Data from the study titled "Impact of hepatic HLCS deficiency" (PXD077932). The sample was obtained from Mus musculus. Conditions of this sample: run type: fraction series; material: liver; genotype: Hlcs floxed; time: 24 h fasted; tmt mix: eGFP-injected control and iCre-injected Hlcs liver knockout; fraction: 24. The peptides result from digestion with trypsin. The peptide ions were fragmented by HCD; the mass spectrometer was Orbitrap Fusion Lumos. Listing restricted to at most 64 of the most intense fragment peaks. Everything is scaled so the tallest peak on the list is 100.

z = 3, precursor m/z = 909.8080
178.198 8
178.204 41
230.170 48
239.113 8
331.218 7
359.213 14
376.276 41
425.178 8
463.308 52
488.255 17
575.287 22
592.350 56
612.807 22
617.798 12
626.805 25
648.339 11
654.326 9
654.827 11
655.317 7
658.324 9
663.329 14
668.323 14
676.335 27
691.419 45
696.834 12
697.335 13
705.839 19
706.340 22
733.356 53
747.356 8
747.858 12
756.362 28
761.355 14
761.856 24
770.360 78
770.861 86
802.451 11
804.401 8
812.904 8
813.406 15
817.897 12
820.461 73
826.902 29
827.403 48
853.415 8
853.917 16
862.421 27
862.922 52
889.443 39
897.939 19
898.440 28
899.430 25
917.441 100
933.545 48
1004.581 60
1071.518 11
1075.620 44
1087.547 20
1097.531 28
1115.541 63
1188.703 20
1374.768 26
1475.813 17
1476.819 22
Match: (tmt)-EESTGPSPTHTGELAAIEVESK(tmt)
Confidence in the match: 0.99
Other possibilities: -
Formula: C111[13C]8H193N27[15N]2O43 | Calculated monoisotopic mass: 2726.4016 Da | Cleavages seen: 19 of 21 | Source protein: Sorting nexin-15 (Snx15, Q91WE1) | Observed mass: 2726.402 Da
Identified fragments:
* 230.170 = cleaved tag
* 239.113 = TH internal
* 331.218 = a1
* 359.213 = b1
* 376.276 = y1
* 425.178 = HTGE internal
* 463.308 = y2
* 488.255 = b2
* 575.287 = b3
* 592.350 = y3
* 617.798 = b10-H2O++
* 626.805 = b10++
* 648.339 = a4
* 658.324 = b4-H2O
* 668.323 = b11-H2O++
* 676.335 = b4
* 691.419 = y4
* 696.834 = b12-H2O++
* 697.335 = b12-H2O++ isotope
* 705.839 = b12++
* 706.340 = b12++ isotope
* 733.356 = b5
* 761.355 = b13-H2O++
* 761.856 = b13-H2O++ isotope
* 770.360 = b13++
* 770.861 = b13++ isotope
* 802.451 = y5-H2O
* 817.897 = b14-H2O++
* 820.461 = y5
* 826.902 = b14++
* 827.403 = b14++ isotope
* 853.415 = b15-H2O++
* 853.917 = b15-H2O++ isotope
* 862.421 = b15++
* 862.922 = b15++ isotope
* 889.443 = a7
* 897.939 = b16++
* 898.440 = b16++ isotope
* 899.430 = b7-H2O
* 917.441 = b7
* 933.545 = y6
* 1004.581 = y7
* 1075.620 = y8
* 1087.547 = a9
* 1097.531 = b9-H2O
* 1115.541 = b9
* 1188.703 = y9
* 1374.768 = y11
* 1475.813 = y12
* 1476.819 = y12 isotope